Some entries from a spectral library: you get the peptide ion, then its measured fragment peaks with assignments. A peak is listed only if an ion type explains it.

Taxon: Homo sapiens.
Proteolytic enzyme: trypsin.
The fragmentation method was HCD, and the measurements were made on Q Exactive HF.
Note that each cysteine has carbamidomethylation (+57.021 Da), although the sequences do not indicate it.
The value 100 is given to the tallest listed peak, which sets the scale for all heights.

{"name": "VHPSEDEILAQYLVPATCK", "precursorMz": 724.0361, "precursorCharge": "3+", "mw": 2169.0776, "productMz": [101.07, 102.06, 110.07, 129.10, 136.08, 147.11, 200.10, 237.13, 288.64, 307.14, 408.19, 576.28, 675.35, 788.43, 794.33, 875.44, 907.41, 951.49, 1020.49, 1091.52, 1219.59], "height": [12, 10, 12, 21, 44, 23, 11, 16, 9, 12, 10, 100, 21, 21, 22, 17, 42, 18, 19, 9, 11], "annotation": ["Imm-Q", "Imm-E", "Imm-H", "y1-H2O", "Imm-Y", "y1", "internal AQ", "b2", "y5^2+", "y2", "y3", "y5", "y6", "y7", "b7", "y15^2+", "b8", "y8", "b9", "b10", "b11"]}
Confidence: confident